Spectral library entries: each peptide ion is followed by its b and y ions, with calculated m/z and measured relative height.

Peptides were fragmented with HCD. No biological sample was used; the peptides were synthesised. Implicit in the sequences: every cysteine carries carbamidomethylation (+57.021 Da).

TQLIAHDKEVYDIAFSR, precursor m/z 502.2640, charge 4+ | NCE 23
175.119	30	y(1)
205.113	30	y(3) 2+
230.114	240	b(2)
240.632	140	y(4) 2+
262.151	160	y(2)
297.174	70	y(5) 2+
343.198	60	b(3)
409.219	779	y(3)
433.563	40	b(11) 3+
471.905	320	b(12) 3+
480.257	999	y(4)
509.600	110	b(13) 3+
517.591	30	y(13) 3+
518.775	10	b(9) 2+
533.279	40	b(14) 3+
555.286	40	y(14) 3+
568.309	60	b(10) 2+
592.981	370	y(15) 3+
635.667	50	y(16) 3+
649.841	90	b(11) 2+
671.836	20	y(11) 2+
707.354	949	b(12) 2+
708.367	420	y(6)
740.365	20	y(12) 2+
763.896	170	b(13) 2+
775.884	40	y(13) 2+
799.415	40	b(14) 2+
871.431	20	y(7)

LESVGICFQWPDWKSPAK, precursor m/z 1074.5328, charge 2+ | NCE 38
147.113	240	y(1)
218.150	190	y(2)
243.134	809	b(2)
315.203	639	y(3)
330.166	490	b(3)
402.235	709	y(4)
486.256	100	b(5)
530.330	290	y(5)
716.409	500	y(6)
831.436	40	y(7)
928.489	999	y(8)
1114.568	390	y(9)
1242.627	30	y(10)
1389.695	110	y(11)
1549.726	110	y(12)

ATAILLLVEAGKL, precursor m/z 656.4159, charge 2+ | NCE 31
132.102	60	y(1)
173.092	559	b(2)
244.129	999	b(3)
260.197	90	y(2)
317.218	120	y(3)
357.213	480	b(4)
388.255	200	y(4)
470.297	280	b(5)
517.298	230	y(5)
583.381	180	b(6)
616.366	330	y(6)
696.465	80	b(7)
729.451	400	y(7)
795.534	30	b(8)
842.535	549	y(8)
924.576	10	b(9)
955.619	649	y(9)
1068.703	140	y(10)
1139.740	200	y(11)

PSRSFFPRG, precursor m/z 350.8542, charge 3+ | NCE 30
165.100	20	y(3) 2+
171.100	10	b(3) 2+
232.140	20	y(2)
288.150	20	b(5) 2+
312.169	80	y(5) 2+
329.193	320	y(3)
341.193	10	b(3)
428.225	20	b(4)
433.735	50	y(7) 2+
476.262	100	y(4)
477.251	999	y(8) 2+
575.294	80	b(5)
623.330	40	y(5)
710.362	90	y(6)

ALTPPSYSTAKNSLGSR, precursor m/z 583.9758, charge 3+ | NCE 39
175.119	230	y(1)
185.128	759	b(2)
262.151	40	y(2)
286.176	160	b(3)
319.172	270	y(3)
381.217	50	y(7) 2+
416.735	30	y(8) 2+
432.257	230	y(4)
467.259	60	y(9) 2+
510.775	120	y(10) 2+
519.289	579	y(5)
559.298	130	b(11) 2+
592.307	240	y(11) 2+
633.331	979	y(6)
635.823	400	y(12) 2+
684.349	999	y(13) 2+
732.876	829	y(14) 2+
761.426	480	y(7)
783.400	30	y(15) 2+
832.464	460	y(8)
918.457	20	b(9)
933.511	400	y(9)
1020.543	599	y(10)
1183.607	240	y(11)
1270.639	400	y(12)
1367.691	490	y(13)

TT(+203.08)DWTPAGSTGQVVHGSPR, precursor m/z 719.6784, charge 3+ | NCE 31
416.225	90	y(4)
553.284	110	y(5)
591.305	70	y(12) 2+
626.823	60	y(13) 2+
652.353	90	y(6)
675.350	999	y(14) 2+
725.873	240	y(15) 2+
751.421	10	y(7)
818.913	20	y(16) 2+
876.427	40	y(17) 2+
879.480	20	y(8)
936.501	40	y(9)
1028.490	40	y(18) 2+
1037.549	40	y(10)
1124.581	20	y(11)
1181.602	60	y(12)
1252.639	20	y(13)
1349.692	260	y(14)
1450.740	40	y(15)

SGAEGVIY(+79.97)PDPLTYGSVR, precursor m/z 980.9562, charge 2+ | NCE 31
145.061	30	b(2)
175.119	40	y(1)
216.098	80	b(3)
274.187	10	y(2)
345.140	50	b(4)
361.219	10	y(3)
402.162	110	b(5)
418.241	100	y(4)
501.230	230	b(6)
552.788	10	y(10) 2+
581.304	90	y(5)
614.314	60	b(7)
674.303	60	y(11) 2+
682.352	90	y(6)
730.845	30	y(12) 2+
857.344	60	b(8)
892.489	999	y(8)
1007.516	40	y(9)
1104.568	969	y(10)
1347.598	280	y(11)
1460.682	270	y(12)
1559.750	10	y(13)
1616.772	30	y(14)

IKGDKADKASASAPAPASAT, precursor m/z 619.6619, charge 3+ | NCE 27
120.066	110	y(1)
191.103	110	y(2)
242.186	40	b(2)
278.135	30	y(3)
414.235	20	b(4)
446.225	130	y(5)
543.301	20	b(11) 2+
586.817	20	b(12) 2+
614.314	70	y(7)
622.336	180	b(13) 2+
670.862	50	b(14) 2+
706.381	999	b(15) 2+
728.394	20	b(7)
754.907	30	b(16) 2+
790.426	280	b(17) 2+
833.942	220	b(18) 2+
869.460	90	b(19) 2+
1085.595	10	b(11)
1243.664	30	b(13)
1411.754	10	b(15)

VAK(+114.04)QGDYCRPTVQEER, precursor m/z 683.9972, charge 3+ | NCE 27
171.113	90	b(2)
304.162	100	y(2)
413.251	230	b(3)
507.770	30	y(8) 2+
541.309	50	b(4)
587.785	20	y(9) 2+
596.780	80	b(9) 2+
645.306	50	b(10) 2+
669.317	250	y(10) 2+
713.358	40	b(6)
726.830	50	y(11) 2+
755.341	789	y(12) 2+
819.370	999	y(13) 2+
858.432	60	y(7)
873.915	30	b(14) 2+
940.439	450	y(14) 2+
975.958	240	y(15) 2+

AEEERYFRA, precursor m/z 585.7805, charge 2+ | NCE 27
201.087	70	b(2)
246.156	20	y(2)
330.130	10	b(3)
356.698	110	y(5) 2+
393.224	20	y(3)
421.219	260	y(6) 2+
485.741	230	y(7) 2+
541.257	150	b(8) 2+
550.262	999	y(8) 2+
556.288	60	y(4)
615.273	20	b(5)
778.337	10	b(6)
925.405	20	b(7)

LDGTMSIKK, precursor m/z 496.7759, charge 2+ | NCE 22
147.113	180	y(1)
229.118	599	b(2)
275.208	100	y(2)
286.140	60	b(3)
382.720	909	y(7) 2+
387.187	70	b(4)
388.292	30	y(3)
440.234	430	y(8) 2+
475.324	120	y(4)
518.228	20	b(5)
605.260	30	b(6)
606.364	220	y(5)
707.412	70	y(6)
718.344	40	b(7)
764.433	999	y(7)
846.439	60	b(8)
879.460	579	y(8)